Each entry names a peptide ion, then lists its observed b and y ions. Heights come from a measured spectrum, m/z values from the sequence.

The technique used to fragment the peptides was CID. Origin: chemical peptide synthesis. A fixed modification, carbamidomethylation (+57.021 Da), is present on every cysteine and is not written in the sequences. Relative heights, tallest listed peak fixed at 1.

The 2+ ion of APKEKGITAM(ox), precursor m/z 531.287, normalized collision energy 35
peak 447.242 / 1.000 [y8^2]
peak 495.768 / 0.585 [y9^2]
peak 896.520 / 0.299 [b9]
peak 724.435 / 0.274 [b7]
peak 448.764 / 0.219 [b9^2]
peak 825.483 / 0.181 [b8]
peak 765.381 / 0.175 [y7]
peak 166.053 / 0.163 [y1]
peak 893.476 / 0.144 [y8]
peak 338.138 / 0.123 [y3]
peak 508.244 / 0.121 [y5]
peak 237.090 / 0.118 [y2]
peak 554.330 / 0.092 [b5]
peak 636.339 / 0.085 [y6]
peak 426.235 / 0.083 [b4]
peak 413.245 / 0.061 [b8^2]
peak 297.192 / 0.051 [b3]
peak 169.097 / 0.033 [b2]
peak 451.222 / 0.022 [y4]
peak 611.351 / 0.013 [b6]
peak 277.668 / 0.008 [b5^2]
peak 306.179 / 0.007 [b6^2]
peak 990.529 / 0.004 [y9]
peak 383.194 / 0.003 [y7^2]

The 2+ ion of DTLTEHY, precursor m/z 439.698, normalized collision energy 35
peak 549.230 / 1.000 [y4]
peak 662.314 / 0.976 [y5]
peak 431.214 / 0.648 [b4]
peak 217.082 / 0.398 [b2]
peak 448.183 / 0.180 [y3]
peak 182.081 / 0.177 [y1]
peak 331.661 / 0.118 [y5^2]
peak 330.166 / 0.116 [b3]
peak 560.256 / 0.111 [b5]
peak 382.185 / 0.096 [y6^2]
peak 697.315 / 0.076 [b6]
peak 319.140 / 0.059 [y2]
peak 349.161 / 0.053 [b6^2]
peak 275.119 / 0.016 [y4^2]
peak 763.362 / 0.005 [y6]

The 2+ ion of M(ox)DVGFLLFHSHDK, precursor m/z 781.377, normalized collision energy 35
peak 650.346 / 1.000 [y11^2]
peak 650.811 / 1.000 [b11^2]
peak 1200.616 / 0.533 [y10]
peak 770.358 / 0.502 [y6]
peak 996.526 / 0.423 [y8]
peak 883.442 / 0.405 [y7]
peak 708.324 / 0.343 [b12^2]
peak 623.290 / 0.313 [y5]
peak 1076.523 / 0.209 [b9]
peak 486.231 / 0.205 [y4]
peak 1415.641 / 0.142 [b12]
peak 1143.595 / 0.136 [y9]
peak 362.138 / 0.133 [b3]
peak 1414.711 / 0.112 [y12]
peak 1300.614 / 0.103 [b11]
peak 679.312 / 0.092 [b6]
peak 939.464 / 0.091 [b8]
peak 600.812 / 0.086 [y10^2]
peak 1163.555 / 0.081 [b10]
peak 1299.684 / 0.074 [y11]
peak 566.228 / 0.063 [b5]
peak 399.199 / 0.062 [y3]
peak 792.396 / 0.061 [b7]
peak 263.070 / 0.058 [b2]
peak 262.140 / 0.052 [y2]
peak 707.859 / 0.037 [y12^2]
peak 572.301 / 0.035 [y9^2]
peak 419.159 / 0.034 [b4]
peak 498.767 / 0.028 [y8^2]
peak 385.683 / 0.028 [y6^2]
peak 442.225 / 0.010 [y7^2]

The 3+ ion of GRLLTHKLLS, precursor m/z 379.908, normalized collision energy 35
peak 516.837 / 1.000 [b9^2]
peak 460.295 / 0.414 [b8^2]
peak 460.313 / 0.414 [y4]
peak 299.190 / 0.138 [y5^2]
peak 327.214 / 0.129 [b3]
peak 403.753 / 0.107 [b7^2]
peak 440.298 / 0.096 [b4]
peak 597.372 / 0.085 [y5]
peak 339.706 / 0.081 [b6^2]
peak 541.346 / 0.078 [b5]
peak 349.713 / 0.065 [y6^2]
peak 271.176 / 0.040 [b5^2]
peak 678.405 / 0.035 [b6]
peak 219.134 / 0.020 [y2]
peak 214.130 / 0.016 [b2]
peak 462.797 / 0.016 [y8^2]
peak 698.420 / 0.014 [y6]
peak 406.255 / 0.013 [y7^2]
peak 332.218 / 0.012 [y3]
peak 110.071 / 0.007 [Imm-H]
peak 220.653 / 0.005 [b4^2]
peak 806.500 / 0.004 [b7]
peak 919.584 / 0.001 [b8]
peak 164.111 / 0.001 [b3^2]
peak 106.050 / 0.001 [y1]
peak 811.504 / 0.001 [y7]

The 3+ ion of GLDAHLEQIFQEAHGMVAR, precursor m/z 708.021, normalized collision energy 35
peak 573.280 / 1.000 [y10^2]
peak 691.341 / 0.533 [b12^2]
peak 883.444 / 0.435 [y15^2]
peak 629.822 / 0.396 [y11^2]
peak 693.851 / 0.383 [y12^2]
peak 670.345 / 0.300 [y6]
peak 533.286 / 0.261 [y5]
peak 974.473 / 0.233 [b18^2]
peak 977.505 / 0.202 [b9]
peak 758.372 / 0.201 [y13^2]
peak 1124.573 / 0.192 [b10]
peak 814.914 / 0.183 [y14^2]
peak 562.790 / 0.174 [b10^2]
peak 494.236 / 0.167 [b5]
peak 889.420 / 0.162 [b16^2]
peak 736.362 / 0.141 [b7]
peak 357.177 / 0.133 [b4]
peak 795.389 / 0.129 [b14^2]
peak 499.745 / 0.120 [y9^2]
peak 870.425 / 0.113 [y8]
peak 823.900 / 0.112 [b15^2]
peak 998.484 / 0.105 [y9]
peak 246.156 / 0.099 [y2]
peak 741.382 / 0.094 [y7]
peak 607.320 / 0.093 [b6]
peak 626.820 / 0.090 [b11^2]
peak 335.676 / 0.087 [y6^2]
peak 345.224 / 0.085 [y3]
peak 976.476 / 0.077 [y17^2]
peak 1145.552 / 0.075 [y10]
peak 489.256 / 0.065 [b9^2]
peak 476.265 / 0.062 [y4]
peak 1258.636 / 0.057 [y11]
peak 371.195 / 0.053 [y7^2]
peak 1452.712 / 0.034 [b13]
peak 726.859 / 0.032 [b13^2]
peak 918.962 / 0.025 [y16^2]
peak 1515.737 / 0.023 [y13]
peak 286.140 / 0.022 [b3]
peak 1381.675 / 0.021 [b12]
peak 1252.632 / 0.009 [b11]

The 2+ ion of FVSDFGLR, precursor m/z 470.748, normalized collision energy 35
peak 694.352 / 1.000 [y6]
peak 247.144 / 0.472 [b2]
peak 492.293 / 0.082 [y4]
peak 607.320 / 0.072 [y5]
peak 345.224 / 0.060 [y3]
peak 449.203 / 0.041 [b4]
peak 334.176 / 0.037 [b3]
peak 596.271 / 0.031 [b5]
peak 793.420 / 0.030 [y7]
peak 766.377 / 0.015 [b7]
peak 175.119 / 0.011 [y1]
peak 288.203 / 0.008 [y2]
peak 397.214 / 0.008 [y7^2]
peak 653.293 / 0.006 [b6]
peak 347.680 / 0.006 [y6^2]
peak 304.164 / 0.001 [y5^2]

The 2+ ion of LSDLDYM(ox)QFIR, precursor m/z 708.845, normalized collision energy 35
peak 988.456 / 1.000 [y7]
peak 873.429 / 0.698 [y6]
peak 563.330 / 0.296 [y4]
peak 544.261 / 0.227 [b5]
peak 316.150 / 0.225 [b3]
peak 608.787 / 0.220 [y9^2]
peak 435.271 / 0.214 [y3]
peak 1101.540 / 0.203 [y8]
peak 1242.571 / 0.203 [b10]
peak 1216.567 / 0.175 [y9]
peak 652.303 / 0.135 [y10^2]
peak 288.203 / 0.126 [y2]
peak 1129.487 / 0.111 [b9]
peak 429.234 / 0.108 [b4]
peak 854.360 / 0.100 [b7]
peak 982.419 / 0.077 [b8]
peak 551.273 / 0.076 [y8^2]
peak 1303.599 / 0.048 [y10]
peak 494.731 / 0.043 [y7^2]
peak 201.123 / 0.016 [b2]
peak 437.218 / 0.014 [y6^2]
peak 710.365 / 0.005 [y5]
peak 707.325 / 0.001 [b6]

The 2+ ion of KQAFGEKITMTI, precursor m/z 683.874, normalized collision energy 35
peak 618.326 / 1.000 [b11^2]
peak 567.802 / 0.459 [b10^2]
peak 661.330 / 0.455 [b6]
peak 1110.586 / 0.319 [y10]
peak 902.509 / 0.285 [b8]
peak 1003.557 / 0.239 [b9]
peak 233.150 / 0.202 [y2]
peak 892.481 / 0.202 [y8]
peak 1134.598 / 0.199 [b10]
peak 1238.645 / 0.183 [y11]
peak 1039.549 / 0.178 [y9]
peak 475.266 / 0.172 [b4]
peak 502.282 / 0.166 [b9^2]
peak 789.425 / 0.140 [b7]
peak 706.417 / 0.127 [y6]
peak 619.826 / 0.113 [y11^2]
peak 328.198 / 0.104 [b3]
peak 257.161 / 0.071 [b2]
peak 532.288 / 0.067 [b5]
peak 578.322 / 0.064 [y5]
peak 364.190 / 0.050 [y3]
peak 465.238 / 0.042 [y4]
peak 835.459 / 0.037 [y7]
peak 520.278 / 0.035 [y9^2]
peak 451.758 / 0.033 [b8^2]
peak 1235.645 / 0.015 [b11]
peak 353.712 / 0.009 [y6^2]
peak 331.169 / 0.008 [b6^2]
peak 395.216 / 0.008 [b7^2]
peak 418.233 / 0.001 [y7^2]

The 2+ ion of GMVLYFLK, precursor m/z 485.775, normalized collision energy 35
peak 782.481 / 1.000 [y6]
peak 683.413 / 0.829 [y5]
peak 570.329 / 0.513 [y4]
peak 288.138 / 0.311 [b3]
peak 189.069 / 0.276 [b2]
peak 401.222 / 0.243 [b4]
peak 391.744 / 0.228 [y6^2]
peak 824.438 / 0.118 [b7]
peak 407.265 / 0.111 [y3]
peak 564.285 / 0.099 [b5]
peak 711.353 / 0.045 [b6]
peak 260.197 / 0.033 [y2]
peak 147.113 / 0.017 [y1]
peak 457.264 / 0.007 [y7^2]
peak 913.522 / 0.001 [y7]
peak 342.210 / 0.001 [y5^2]
peak 285.668 / 0.001 [y4^2]

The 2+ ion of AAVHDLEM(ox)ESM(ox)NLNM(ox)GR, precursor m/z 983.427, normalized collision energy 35
peak 862.855 / 1.000 [y14^2]
peak 954.413 / 0.565 [y8]
peak 736.362 / 0.514 [b7]
peak 1473.635 / 0.458 [b13]
peak 1012.440 / 0.436 [b9]
peak 1587.645 / 0.420 [y13]
peak 1587.678 / 0.420 [b14]
peak 494.236 / 0.417 [b5]
peak 1230.491 / 0.414 [y10]
peak 607.320 / 0.384 [b6]
peak 493.219 / 0.367 [y4]
peak 1359.534 / 0.331 [y11]
peak 912.390 / 0.302 [y15^2]
peak 1472.618 / 0.302 [y12]
peak 720.346 / 0.284 [y6]
peak 1083.456 / 0.270 [y9]
peak 883.398 / 0.245 [b8]
peak 1360.551 / 0.239 [b12]
peak 379.176 / 0.231 [y3]
peak 379.209 / 0.231 [b4]
peak 867.381 / 0.181 [y7]
peak 1246.508 / 0.153 [b11]
peak 1099.472 / 0.147 [b10]
peak 606.303 / 0.129 [y5]
peak 737.321 / 0.127 [b13^2]
peak 1734.713 / 0.098 [b15]
peak 542.232 / 0.056 [y9^2]
peak 1791.735 / 0.038 [b16]
peak 1724.704 / 0.029 [y14]
peak 477.710 / 0.012 [y8^2]
peak 794.326 / 0.010 [y13^2]
peak 794.343 / 0.010 [b14^2]
peak 680.271 / 0.009 [y11^2]
peak 506.724 / 0.005 [b9^2]
peak 896.371 / 0.003 [b16^2]
peak 550.240 / 0.002 [b10^2]

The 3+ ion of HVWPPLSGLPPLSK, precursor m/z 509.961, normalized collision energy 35
peak 541.334 / 1.000 [y5]
peak 494.274 / 0.929 [b9^2]
peak 874.457 / 0.263 [b8]
peak 399.740 / 0.201 [y8^2]
peak 798.472 / 0.194 [y8]
peak 309.163 / 0.188 [b5^2]
peak 730.404 / 0.159 [b6]
peak 409.221 / 0.153 [b7^2]
peak 711.440 / 0.122 [y7]
peak 365.705 / 0.095 [b6^2]
peak 271.171 / 0.088 [y5^2]
peak 437.732 / 0.083 [b8^2]
peak 520.267 / 0.070 [b4]
peak 654.419 / 0.070 [y6]
peak 260.637 / 0.050 [b4^2]
peak 327.713 / 0.024 [y6^2]
peak 444.282 / 0.022 [y4]
peak 817.436 / 0.019 [b7]
peak 423.214 / 0.019 [b3]
peak 691.385 / 0.018 [b13^2]
peak 237.135 / 0.017 [b2]
peak 504.808 / 0.017 [y10^2]
peak 987.541 / 0.012 [b9]
peak 356.224 / 0.011 [y7^2]
peak 647.869 / 0.011 [b12^2]
peak 553.334 / 0.011 [y11^2]
peak 911.556 / 0.008 [y9]
peak 234.145 / 0.005 [y2]
peak 617.319 / 0.005 [b5]
peak 591.327 / 0.003 [b11^2]
peak 646.374 / 0.003 [y12^2]
peak 347.229 / 0.002 [y3]
peak 212.111 / 0.001 [b3^2]
peak 147.113 / 0.001 [y1]
peak 695.908 / 0.001 [y13^2]
peak 222.644 / 0.001 [y4^2]

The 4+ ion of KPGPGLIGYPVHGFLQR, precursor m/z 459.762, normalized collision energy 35
peak 587.312 / 1.000 [y10^2]
peak 429.572 / 0.698 [y11^3]
peak 318.515 / 0.524 [y8^3]
peak 477.269 / 0.336 [y8^2]
peak 550.335 / 0.307 [b6]
peak 332.213 / 0.219 [b7^2]
peak 558.801 / 0.143 [y9^2]
peak 442.255 / 0.125 [b9^2]
peak 643.854 / 0.116 [y11^2]
peak 663.419 / 0.073 [b7]
peak 391.877 / 0.067 [y10^3]
peak 537.632 / 0.066 [y15^3]
peak 275.671 / 0.040 [b6^2]
peak 428.743 / 0.039 [y7^2]
peak 437.251 / 0.038 [b5]
peak 372.870 / 0.036 [y9^3]
peak 360.724 / 0.023 [b8^2]
peak 226.155 / 0.020 [b2]
peak 720.440 / 0.012 [b8]
peak 425.240 / 0.011 [b13^3]
peak 379.209 / 0.010 [y6^2]
peak 620.352 / 0.009 [y5]
peak 467.266 / 0.008 [y12^3]
peak 406.233 / 0.008 [b12^3]
peak 416.262 / 0.006 [y3]
peak 380.229 / 0.006 [b4]
peak 757.410 / 0.006 [y6]
peak 554.644 / 0.006 [b16^3]
peak 518.624 / 0.005 [y14^3]
peak 608.846 / 0.005 [b12^2]
peak 563.330 / 0.004 [y4]
peak 310.679 / 0.004 [y5^2]
peak 283.176 / 0.004 [b3]
peak 175.119 / 0.004 [y1]
peak 883.504 / 0.003 [b9]
peak 540.316 / 0.003 [b11^2]
peak 303.178 / 0.003 [y2]
peak 253.142 / 0.002 [y6^3]
peak 486.273 / 0.002 [y13^3]
peak 637.356 / 0.002 [b13^2]
peak 219.129 / 0.002 [b5^2]
peak 700.396 / 0.002 [y12^2]
peak 286.164 / 0.002 [y7^3]
peak 953.532 / 0.001 [y8]
peak 190.618 / 0.001 [b4^2]
peak 777.433 / 0.001 [y14^2]
peak 142.092 / 0.001 [b3^2]
peak 710.890 / 0.001 [b14^2]
peak 767.432 / 0.001 [b15^2]
peak 152.092 / 0.001 [y2^2]
peak 831.462 / 0.001 [b16^2]
peak 856.479 / 0.001 [y7]
peak 980.556 / 0.001 [b10]
peak 1116.595 / 0.001 [y9]

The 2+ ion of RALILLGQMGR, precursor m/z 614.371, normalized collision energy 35
peak 865.562 / 1.000 [b8]
peak 1071.634 / 0.899 [y10]
peak 680.482 / 0.761 [b6]
peak 567.398 / 0.561 [b5]
peak 1053.624 / 0.533 [b10]
peak 548.261 / 0.520 [y5]
peak 1000.597 / 0.450 [y9]
peak 774.429 / 0.432 [y7]
peak 661.345 / 0.413 [y6]
peak 737.503 / 0.317 [b7]
peak 996.602 / 0.311 [b9]
peak 887.513 / 0.300 [y8]
peak 454.314 / 0.239 [b4]
peak 491.239 / 0.190 [y4]
peak 341.230 / 0.182 [b3]
peak 433.285 / 0.113 [b8^2]
peak 175.119 / 0.090 [y1]
peak 369.255 / 0.089 [b7^2]
peak 331.176 / 0.087 [y6^2]
peak 527.315 / 0.078 [b10^2]
peak 363.181 / 0.064 [y3]
peak 284.202 / 0.055 [b5^2]
peak 536.321 / 0.055 [y10^2]
peak 232.140 / 0.041 [y2]
peak 444.260 / 0.034 [y8^2]
peak 228.146 / 0.033 [b2]
peak 274.634 / 0.012 [y5^2]